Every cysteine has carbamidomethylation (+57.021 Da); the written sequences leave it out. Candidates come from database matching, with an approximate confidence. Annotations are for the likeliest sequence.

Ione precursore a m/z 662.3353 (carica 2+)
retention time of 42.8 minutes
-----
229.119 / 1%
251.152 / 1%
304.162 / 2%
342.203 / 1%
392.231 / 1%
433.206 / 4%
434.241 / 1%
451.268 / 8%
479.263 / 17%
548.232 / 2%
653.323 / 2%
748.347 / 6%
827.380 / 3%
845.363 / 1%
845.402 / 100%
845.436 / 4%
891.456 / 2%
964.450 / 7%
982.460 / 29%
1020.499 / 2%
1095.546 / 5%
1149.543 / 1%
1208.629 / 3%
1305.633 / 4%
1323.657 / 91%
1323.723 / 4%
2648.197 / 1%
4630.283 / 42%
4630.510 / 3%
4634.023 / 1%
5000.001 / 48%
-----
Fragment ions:
y_2 +ER 304.162
y_3 +E 433.206
y_4 +D 548.232
y_6 +SI 748.347
y_7 +P 845.402
y_8 +H 982.460
y_9 +L 1095.546
y_10 +L 1208.629
b_2 +DL 229.119
b_3 +L 342.203
b_4 +H 479.263
b_8 891.456
b_9 +E 1020.499
b_10 +E 1149.543
y_8-18 964.450
a_4 451.268
parent-18(2+) 653.323
parent 1323.657
internal-LH 251.152
Ranking:
1) DLLHPSIDEER (prob. 99%)
Chemical formula: C56H90N16O21
Calculated monoisotopic mass: 1322.6466 Da
Backbone bonds with an ion: 9 of 10
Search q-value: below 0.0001
From protein: 40S ribosomal protein S27 (BJG266_LOCUS34108, A0A815T3V3)
Residues: 6-16

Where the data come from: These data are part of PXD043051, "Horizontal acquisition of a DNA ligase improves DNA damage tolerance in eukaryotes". Species sampled: Adineta vaga. Sample details: material: whole animal soluble protein extract. For digestion, trypsin was used. The mass spectrometer was timsTOF Pro.